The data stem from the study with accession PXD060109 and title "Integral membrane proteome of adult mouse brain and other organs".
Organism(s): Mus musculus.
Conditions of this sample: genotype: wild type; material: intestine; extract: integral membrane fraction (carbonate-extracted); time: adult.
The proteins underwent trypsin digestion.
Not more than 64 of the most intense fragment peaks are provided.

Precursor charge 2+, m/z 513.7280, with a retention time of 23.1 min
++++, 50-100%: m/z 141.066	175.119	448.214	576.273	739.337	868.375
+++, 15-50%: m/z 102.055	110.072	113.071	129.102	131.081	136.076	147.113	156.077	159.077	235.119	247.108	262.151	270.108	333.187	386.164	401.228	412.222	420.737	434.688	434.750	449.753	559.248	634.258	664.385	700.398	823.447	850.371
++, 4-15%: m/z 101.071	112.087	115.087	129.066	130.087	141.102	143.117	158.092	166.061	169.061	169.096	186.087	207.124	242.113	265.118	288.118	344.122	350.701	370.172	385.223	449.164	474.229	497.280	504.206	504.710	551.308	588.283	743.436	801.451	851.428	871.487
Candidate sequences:
1. GTEYQDASR (very high)
Modifications: none | Elemental formula: C41H63N13O18 | Calculated monoisotopic mass: 1025.4414 Da | Precursor mass error: +0.0 ppm | Intensity explained: 55% | Cleavages seen: 7 of 8 | Species: Mus musculus | Neutral mass: 1025.441 Da
Fragment assignments:
y1 175.119
y2 262.151
y3 333.187
y4 448.214
y5 576.273
y6 739.337
y6(2+) 370.172
y7 868.375
y7(2+) 434.688
b2 159.077
b3 288.118
y1-NH3 158.092
y5-NH3 559.248
y7-H2O 850.371
b2-H2O 141.066
b3-H2O 270.108
a2 131.081
imm. Q 101.071
imm. E 102.055
imm. R-NH3 112.087
imm. Y 136.076